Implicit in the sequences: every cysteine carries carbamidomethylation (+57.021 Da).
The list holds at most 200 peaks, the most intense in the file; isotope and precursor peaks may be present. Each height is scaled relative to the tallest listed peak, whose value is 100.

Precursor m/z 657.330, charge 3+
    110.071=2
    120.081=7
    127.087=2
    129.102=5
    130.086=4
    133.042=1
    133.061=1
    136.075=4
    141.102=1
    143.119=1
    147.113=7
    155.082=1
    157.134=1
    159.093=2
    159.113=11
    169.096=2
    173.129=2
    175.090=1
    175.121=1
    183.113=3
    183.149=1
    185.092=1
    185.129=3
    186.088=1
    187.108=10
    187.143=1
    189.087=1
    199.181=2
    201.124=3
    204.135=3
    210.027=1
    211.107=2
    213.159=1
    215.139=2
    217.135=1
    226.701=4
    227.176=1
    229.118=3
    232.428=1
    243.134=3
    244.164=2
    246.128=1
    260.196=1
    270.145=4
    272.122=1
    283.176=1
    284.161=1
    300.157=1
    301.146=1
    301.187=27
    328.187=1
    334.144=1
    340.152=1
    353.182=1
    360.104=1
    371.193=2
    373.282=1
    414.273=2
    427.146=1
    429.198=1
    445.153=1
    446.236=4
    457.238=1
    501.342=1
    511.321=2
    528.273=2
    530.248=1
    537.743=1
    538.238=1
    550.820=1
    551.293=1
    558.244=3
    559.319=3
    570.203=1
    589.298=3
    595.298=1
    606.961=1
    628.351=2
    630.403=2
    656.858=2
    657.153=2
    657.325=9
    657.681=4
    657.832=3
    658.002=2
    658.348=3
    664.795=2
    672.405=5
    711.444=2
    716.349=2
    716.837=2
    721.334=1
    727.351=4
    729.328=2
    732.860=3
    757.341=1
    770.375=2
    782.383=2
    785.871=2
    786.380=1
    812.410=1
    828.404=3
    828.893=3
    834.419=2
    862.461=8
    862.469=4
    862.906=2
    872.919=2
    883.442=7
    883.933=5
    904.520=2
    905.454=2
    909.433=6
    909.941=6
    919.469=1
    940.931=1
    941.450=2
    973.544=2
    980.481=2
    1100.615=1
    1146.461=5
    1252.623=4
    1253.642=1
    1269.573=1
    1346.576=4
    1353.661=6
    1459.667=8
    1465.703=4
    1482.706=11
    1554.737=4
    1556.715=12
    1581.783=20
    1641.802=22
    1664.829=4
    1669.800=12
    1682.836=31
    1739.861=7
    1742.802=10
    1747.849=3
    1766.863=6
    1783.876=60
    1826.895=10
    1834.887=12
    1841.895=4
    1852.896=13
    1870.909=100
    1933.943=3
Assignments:
147.113 y1 +K
204.135 y2 +G
301.187 y3 +P
414.273 y4 +I
511.321 y5 +P
711.444 y7 +SL
1252.623 y11
1353.661 y12 +T
1482.706 y13 +E
1581.783 y14 +V
1682.836 y15 +T
1783.876 y16 +T
595.298 y16³⁺
1870.909 y17 +S
187.108 b2 +VS
1146.461 b10
1346.576 b12 +LS
1459.667 b13 +L
1556.715 b14 +P
1669.800 b15 +I
1766.863 b16 +P
129.102 y1-H2O
130.086 y1-NH3
283.176 y3-H2O
284.161 y3-NH3
1465.703 y13-NH3
732.860 y13-H2O²⁺
782.383 y14-H2O²⁺
1664.829 y15-H2O
883.442 y16-H2O²⁺
883.933 y16-NH3²⁺
1852.896 y17-H2O
169.096 b2-H2O
270.145 b3-H2O
371.193 b4-H2O
159.113 a2
1641.802 a15
127.087 internal-PG-CO
155.082 internal-PG
173.129 internal-TV-CO
183.113 internal-TV-H2O
189.087 internal-ST
201.124 internal-TV
211.107 internal-VE-H2O
229.118 internal-VE
120.081 F immonium
Call: VSTTVETFQDLSLPIPGK plus a calcium ion in place of two protons (+37.947 Da), site not determined
Match probability: 90%
Protein match: Ubiquitin carboxyl-terminal hydrolase 20 (USP20, Q9Y2K6); Neutral mass: 1968.968 Da

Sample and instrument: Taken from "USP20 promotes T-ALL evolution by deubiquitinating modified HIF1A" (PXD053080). The sample was sourced from Homo sapiens. Sample conditions: material: cell lysate immunoprecipitate; genotype: USP20-Flag overexpression; treatment: anti-Flag (USP20-Flag) pull-down. Enzyme: trypsin. The measurements were made on Orbitrap Exploris 480. Note that fragments of known charge are reported as if singly charged.